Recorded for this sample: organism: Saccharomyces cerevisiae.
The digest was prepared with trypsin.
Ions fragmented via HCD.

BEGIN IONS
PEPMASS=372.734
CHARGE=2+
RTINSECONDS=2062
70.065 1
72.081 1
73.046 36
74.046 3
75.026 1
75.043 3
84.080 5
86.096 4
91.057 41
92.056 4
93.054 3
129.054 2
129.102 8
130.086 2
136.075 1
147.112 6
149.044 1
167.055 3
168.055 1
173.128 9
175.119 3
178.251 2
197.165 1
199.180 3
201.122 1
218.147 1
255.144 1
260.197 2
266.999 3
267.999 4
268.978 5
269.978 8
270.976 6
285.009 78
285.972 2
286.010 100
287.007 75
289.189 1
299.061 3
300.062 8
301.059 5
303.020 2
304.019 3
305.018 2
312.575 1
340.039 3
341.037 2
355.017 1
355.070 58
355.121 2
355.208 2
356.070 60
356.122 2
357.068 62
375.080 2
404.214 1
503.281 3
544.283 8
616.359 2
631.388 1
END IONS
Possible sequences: {"KIVDAAK": 0.90}
Modified residues: none; Molecular formula: C33H61N9O10; Calculated mass: 743.4541 Da; Bond coverage: 6 of 6; Observed mass: 743.453 Da
Ions assigned: V immonium (72.081), K-NH3 immonium (84.080), L/I immonium (86.096), y1-H2O (129.102), y1-NH3 (130.086), y1 (147.112), y2-NH3 (201.122), y2 (218.147), y3 (289.189), y4 (404.214), y5 (503.281), y6 (616.359)